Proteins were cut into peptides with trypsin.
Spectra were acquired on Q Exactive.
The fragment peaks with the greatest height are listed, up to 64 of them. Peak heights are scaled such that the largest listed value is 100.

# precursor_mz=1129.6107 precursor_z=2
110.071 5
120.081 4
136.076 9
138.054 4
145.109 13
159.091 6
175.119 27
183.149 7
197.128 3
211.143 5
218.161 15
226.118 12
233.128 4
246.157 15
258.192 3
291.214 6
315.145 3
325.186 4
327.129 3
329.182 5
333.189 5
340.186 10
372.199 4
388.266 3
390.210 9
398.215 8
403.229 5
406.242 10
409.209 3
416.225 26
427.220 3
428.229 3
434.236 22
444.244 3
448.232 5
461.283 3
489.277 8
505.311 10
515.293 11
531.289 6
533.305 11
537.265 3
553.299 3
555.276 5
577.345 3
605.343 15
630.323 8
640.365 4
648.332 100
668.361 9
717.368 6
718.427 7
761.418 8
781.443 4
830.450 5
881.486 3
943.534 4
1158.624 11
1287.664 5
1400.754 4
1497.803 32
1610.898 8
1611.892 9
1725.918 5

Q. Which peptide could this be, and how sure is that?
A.
- (itraq4)-TSTVDLPIESQLLWQLDR | confident

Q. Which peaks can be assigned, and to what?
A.
m/z 175.119: y1
m/z 403.229: y3
m/z 531.289: y4
m/z 717.368: y5
m/z 830.450: y6
m/z 943.534: y7
m/z 1158.624: y9
m/z 1287.664: y10
m/z 1400.754: y11
m/z 1497.803: y12
m/z 1610.898: y13
m/z 1725.918: y14
m/z 246.157: b1
m/z 333.189: b2
m/z 434.236: b3
m/z 533.305: b4
m/z 648.332: b5
m/z 761.418: b6
m/z 416.225: b3-H2O
m/z 515.293: b4-H2O
m/z 630.323: b5-H2O
m/z 218.161: a1
m/z 406.242: a3
m/z 505.311: a4
m/z 183.149: int(LP-CO)
m/z 211.143: int(LP)
m/z 315.145: int(WQ)
m/z 329.182: int(SQL)
m/z 340.186: int(PIE)
m/z 427.220: int(PIES)
m/z 428.229: int(LWQ)
m/z 555.276: int(PIESQ)
m/z 668.361: int(PIESQL)
m/z 159.091: imm W
m/z 145.109: whole tag
m/z 1611.892: y13 isotope

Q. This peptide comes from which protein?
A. Heat shock 70 kDa protein 4 (Hspa4, Q571M2), residues 664 to 681.

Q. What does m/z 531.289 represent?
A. The ion y4 gives the peak at m/z 531.289; it corresponds to the last 4 residues (QLDR), charge 1+.

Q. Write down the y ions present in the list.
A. y1, y3, y4, y5, y6, y7, y9, y10, y11, y12, y13 and y14.

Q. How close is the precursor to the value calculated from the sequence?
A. Theory gives m/z 1129.6111; the error is then -0.3 ppm.